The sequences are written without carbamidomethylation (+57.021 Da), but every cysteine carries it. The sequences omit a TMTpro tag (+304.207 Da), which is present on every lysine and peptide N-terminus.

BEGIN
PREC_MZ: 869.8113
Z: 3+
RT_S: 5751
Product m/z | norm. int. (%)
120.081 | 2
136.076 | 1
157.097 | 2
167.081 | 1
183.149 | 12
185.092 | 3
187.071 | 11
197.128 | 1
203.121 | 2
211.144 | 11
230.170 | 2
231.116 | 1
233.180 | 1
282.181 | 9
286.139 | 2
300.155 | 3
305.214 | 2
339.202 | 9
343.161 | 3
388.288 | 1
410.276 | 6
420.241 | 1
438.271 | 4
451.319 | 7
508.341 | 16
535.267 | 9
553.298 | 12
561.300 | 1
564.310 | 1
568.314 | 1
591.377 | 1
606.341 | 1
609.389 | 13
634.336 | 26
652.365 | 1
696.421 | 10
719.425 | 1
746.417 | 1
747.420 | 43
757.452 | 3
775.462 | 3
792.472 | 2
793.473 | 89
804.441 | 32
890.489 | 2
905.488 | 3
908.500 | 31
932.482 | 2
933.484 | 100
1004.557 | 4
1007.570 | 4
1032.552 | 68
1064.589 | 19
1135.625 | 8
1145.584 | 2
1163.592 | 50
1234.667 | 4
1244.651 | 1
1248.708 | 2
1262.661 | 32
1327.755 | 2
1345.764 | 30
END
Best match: DDVIGEVMVPLAGVDPSTGK [almost certain, 99%]
Modifications: only the fixed ones
Elemental formula: C102[13C]14H193N23[15N]4O37S
Calculated monoisotopic mass: 2606.4122 Da
Error: -0.1 ppm
Bond coverage: 19 of 19
From protein: Synaptotagmin-11 (Syt11, O08835)
Species: Rattus norvegicus
Precursor neutral mass: 2606.412 Da
Stretches of unproven order: none
Annotation:
451.319,y1
508.341,y2
609.389,y3
696.421,y4
793.473,y5
908.500,y6
1007.570,y7
1064.589,y8
1135.625,y9
568.314,y9^2+
1248.708,y10
1345.764,y11
420.241,b1
535.267,b2
634.336,b3
747.420,b4
804.441,b5
933.484,b6
1032.552,b7
1163.592,b8
1262.661,b9
591.377,y3-H2O
775.462,y5-H2O
890.489,y6-H2O
1327.755,y11-H2O
1145.584,b8-H2O
1244.651,b9-H2O
606.341,a3
719.425,a4
905.488,a6
1004.557,a7
1234.667,a9
157.097,internal GV
167.081,internal PS-H2O
183.149,internal PL-CO
185.092,internal PS
187.071,internal GE
197.128,internal VP
203.121,internal VM-CO
211.144,internal PL
231.116,internal VM
282.181,internal PLA
286.139,internal GEV
300.155,internal IGE
339.202,internal PLAG
343.161,internal AGVD
438.271,internal PLAGV
553.298,internal PLAGVD
305.214,whole tag

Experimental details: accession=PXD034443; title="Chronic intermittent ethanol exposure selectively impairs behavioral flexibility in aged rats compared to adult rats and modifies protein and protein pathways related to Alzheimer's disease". Sample species: Rattus norvegicus. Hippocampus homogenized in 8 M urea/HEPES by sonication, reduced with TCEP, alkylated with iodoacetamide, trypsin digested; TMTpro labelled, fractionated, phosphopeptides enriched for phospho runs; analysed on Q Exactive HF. Sample conditions: material: hippocampus; time: aged (70 weeks old at start); tmt mix: ethanol gavage and water gavage rats; fraction: 23. Protein digestion was performed with trypsin. Instrument used: Q Exactive HF.